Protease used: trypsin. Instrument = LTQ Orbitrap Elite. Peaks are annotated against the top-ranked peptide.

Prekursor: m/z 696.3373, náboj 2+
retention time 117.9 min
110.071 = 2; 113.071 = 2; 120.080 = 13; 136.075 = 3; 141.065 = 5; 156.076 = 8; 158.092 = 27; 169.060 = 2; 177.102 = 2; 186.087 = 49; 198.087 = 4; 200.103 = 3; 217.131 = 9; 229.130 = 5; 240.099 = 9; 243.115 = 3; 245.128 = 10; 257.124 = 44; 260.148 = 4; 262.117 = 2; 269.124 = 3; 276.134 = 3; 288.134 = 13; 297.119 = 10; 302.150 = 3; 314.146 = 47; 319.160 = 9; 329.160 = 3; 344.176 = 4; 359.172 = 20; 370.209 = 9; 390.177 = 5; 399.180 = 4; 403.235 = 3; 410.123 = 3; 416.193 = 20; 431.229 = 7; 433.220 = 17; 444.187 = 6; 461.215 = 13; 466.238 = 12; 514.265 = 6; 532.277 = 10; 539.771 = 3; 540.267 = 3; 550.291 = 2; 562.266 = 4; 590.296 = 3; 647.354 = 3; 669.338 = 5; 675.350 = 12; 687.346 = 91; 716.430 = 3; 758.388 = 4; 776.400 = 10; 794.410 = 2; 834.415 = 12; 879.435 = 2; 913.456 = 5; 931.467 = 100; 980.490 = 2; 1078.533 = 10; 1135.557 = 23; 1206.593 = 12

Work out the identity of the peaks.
{"y1 +H": 156.08, "y3 +LT": 370.21, "y5 +GY": 590.30, "y6 +P": 687.35, "y6^2": 344.18, "y7 +F": 834.42, "y8 +P": 931.47, "y8^2": 466.24, "y9 +F": 1078.53, "y9^2": 539.77, "y11 +AG": 1206.59, "b2 +NA": 186.09, "b3 +A": 257.12, "b4 +G": 314.15, "b5 +F": 461.22, "b11": 1135.56, "y6-18": 669.34, "y8-18": 913.46, "b2-17": 169.06, "b3-17": 240.10, "b4-17": 297.12, "b5-17": 444.19, "a2": 158.09, "a3": 229.13, "a5": 433.22, "internal-AAG": 200.10, "internal-FP": 245.13, "internal-AGF": 276.13, "internal-GFP": 302.15, "internal-PGYL": 431.23, "internal-PGYLT": 532.28, "internal-PFPGY": 562.27, "internal-PFPGYL": 675.35, "H immonium": 110.07, "F immonium": 120.08, "Y immonium": 136.08}

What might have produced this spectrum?
* NAAGFPFPGYLTH	0.99